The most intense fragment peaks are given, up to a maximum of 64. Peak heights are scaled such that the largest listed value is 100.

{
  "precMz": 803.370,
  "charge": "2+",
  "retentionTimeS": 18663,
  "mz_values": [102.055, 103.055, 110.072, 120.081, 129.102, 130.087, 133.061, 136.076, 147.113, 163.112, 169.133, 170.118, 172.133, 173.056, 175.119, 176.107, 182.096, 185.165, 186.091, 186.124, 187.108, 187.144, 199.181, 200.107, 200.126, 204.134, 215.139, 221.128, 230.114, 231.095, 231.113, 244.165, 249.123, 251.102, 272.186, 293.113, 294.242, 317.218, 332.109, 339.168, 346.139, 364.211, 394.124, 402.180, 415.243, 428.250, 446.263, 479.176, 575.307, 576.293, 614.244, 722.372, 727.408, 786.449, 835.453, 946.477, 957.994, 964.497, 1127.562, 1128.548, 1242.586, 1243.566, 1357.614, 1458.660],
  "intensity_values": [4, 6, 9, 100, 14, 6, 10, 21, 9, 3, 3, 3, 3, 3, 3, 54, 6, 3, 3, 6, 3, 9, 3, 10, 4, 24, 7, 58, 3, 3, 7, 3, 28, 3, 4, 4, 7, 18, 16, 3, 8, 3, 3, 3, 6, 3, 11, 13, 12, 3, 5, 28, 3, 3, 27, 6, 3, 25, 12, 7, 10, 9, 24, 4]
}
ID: FTDDYQ[Deamidated]LFEELGK 99%
Modifications: deamidation on Q6; Elemental formula: C74H104N14O26; Calculated mass: 1604.7246 Da; Matched intensity: 69%; Protein: Calcium/calmodulin-dependent protein kinase type II subunit gamma (CAMK2G, Q13555); Location: 10-22; Order not shown by the fragments: none
Peak identities:
immonium E 102.055
immonium F 120.081
y1-H2O 129.102
y1-NH3 130.087
immonium Y 136.076
y1 147.113
y2-H2O 186.124
y2-NH3 187.108
y2 204.134
a2 221.128
b2-H2O 231.113
b2 249.123
int(YQ[Deamidated]) 293.113
y3 317.218
int(TDD) 332.109
b3-H2O 346.139
int(DDY) 394.124
y4-H2O 428.250
y4 446.263
b4 479.176
y5 575.307
y6 722.372
y7 835.453
y8 964.497
y9 1127.562
y10 1242.586
y11 1357.614
y12 1458.660

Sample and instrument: Organism(s): Homo sapiens. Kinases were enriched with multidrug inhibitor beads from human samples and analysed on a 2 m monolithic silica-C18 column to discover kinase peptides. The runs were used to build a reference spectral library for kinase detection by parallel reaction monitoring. Kinase enrichment with multidrug inhibitor beads (MIB), tryptic digestion, LC-MS/MS on a 2 m monolithic silica-C18 column with a Q Exactive, data-dependent acquisition. Experimental condition: extract: multidrug inhibitor bead kinase enrichment; method: 2 m monolithic silica-C18 column, Q Exactive. Digestion was done with trypsin. The fragments were produced by HCD.